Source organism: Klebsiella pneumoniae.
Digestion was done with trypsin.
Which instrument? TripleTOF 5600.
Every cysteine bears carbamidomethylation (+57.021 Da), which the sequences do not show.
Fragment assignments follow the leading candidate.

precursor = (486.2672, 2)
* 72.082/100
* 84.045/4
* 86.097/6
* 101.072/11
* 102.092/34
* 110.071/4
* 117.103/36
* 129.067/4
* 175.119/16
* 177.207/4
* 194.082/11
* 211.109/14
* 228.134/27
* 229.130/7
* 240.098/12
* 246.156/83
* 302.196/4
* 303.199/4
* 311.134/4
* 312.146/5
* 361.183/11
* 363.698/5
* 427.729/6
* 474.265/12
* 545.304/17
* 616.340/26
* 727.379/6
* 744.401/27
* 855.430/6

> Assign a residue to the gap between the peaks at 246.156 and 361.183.
Delta = 115.027; match: aspartate (D) (residue mass 115.027).

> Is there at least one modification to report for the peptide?
Nope.

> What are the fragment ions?
175.119: y1+
246.156: y2+
361.183: y3+
474.265: y4+
545.304: y5+
616.340: y6+
744.401: y7+
228.134: b2+
229.130: y2-NH3+
727.379: y7-NH3+
363.698: y7-H2O++
855.430: y8-NH3+
427.729: y8-H2O++
211.109: b2-NH3+
72.082: immonium V
84.045: immonium Q-NH3
86.097: immonium L/I
101.072: immonium Q

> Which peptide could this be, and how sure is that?
VQQAALDAR
Assignment confidence: 99%

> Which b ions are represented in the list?
b2.

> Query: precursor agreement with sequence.
The calculated m/z equals 486.2671; accordingly, the error equals +0.3 ppm.